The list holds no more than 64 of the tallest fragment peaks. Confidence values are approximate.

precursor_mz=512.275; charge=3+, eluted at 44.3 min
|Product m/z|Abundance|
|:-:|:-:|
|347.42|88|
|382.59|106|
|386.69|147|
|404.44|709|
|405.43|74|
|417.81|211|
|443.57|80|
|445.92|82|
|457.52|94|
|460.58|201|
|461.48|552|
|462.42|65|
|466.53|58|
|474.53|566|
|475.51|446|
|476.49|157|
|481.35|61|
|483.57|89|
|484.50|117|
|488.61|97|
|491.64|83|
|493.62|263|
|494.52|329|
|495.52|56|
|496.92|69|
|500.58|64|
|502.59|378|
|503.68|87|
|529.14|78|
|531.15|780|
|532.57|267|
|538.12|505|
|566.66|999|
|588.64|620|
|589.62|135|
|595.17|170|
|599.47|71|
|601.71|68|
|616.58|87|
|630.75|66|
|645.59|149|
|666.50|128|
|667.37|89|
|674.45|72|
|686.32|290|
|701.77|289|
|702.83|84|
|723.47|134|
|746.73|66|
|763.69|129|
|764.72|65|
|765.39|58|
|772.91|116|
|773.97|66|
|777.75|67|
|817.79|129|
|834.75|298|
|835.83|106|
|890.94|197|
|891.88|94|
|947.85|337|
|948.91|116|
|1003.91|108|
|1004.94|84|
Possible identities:
1. [Carbamidomethyl]-GGDDTLFALIAGTVK [25%]
2. GGD[Carbamidomethyl]DTLFALIAGTVK [15%]
3. GGDD[Carbamidomethyl]TLFALIAGTVK [15%]
4. something else [45%]
Peak assignments, taking the likeliest candidate:
347.42,y3
382.59,b7++
404.44,y4
405.43,y4 isotope
457.52,y5-H2O
460.58,y9++
474.53,b9++
531.15,b10++
566.66,b11++
588.64,y6
589.62,y6 isotope
595.17,b12++
616.58,b6
645.59,b13++
686.32,b14-H2O++
701.77,y7
702.83,y7 isotope
763.69,b7
764.72,b7 isotope
772.91,y8
773.97,y8 isotope
834.75,b8
835.83,b8 isotope
947.85,b9
948.91,b9 isotope

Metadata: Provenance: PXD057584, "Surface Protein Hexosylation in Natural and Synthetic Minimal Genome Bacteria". Organisms in this study: Mycoplasmoides genitalium G37 and Mycoplasma mycoides subsp. capri str. GM12. Sample details: strain: JCVI-Syn3A; material: membrane-enriched cell fraction; genotype: synthetic minimal genome; medium: SP4 medium with 3 mg/mL maltose; time: stationary phase; extract: trypsin/Lys-C digest, C18 cleanup. Enzyme: trypsin. Acquired on LTQ Orbitrap Velos Pro. MS2 resolution: low (0.5 m/z tolerance).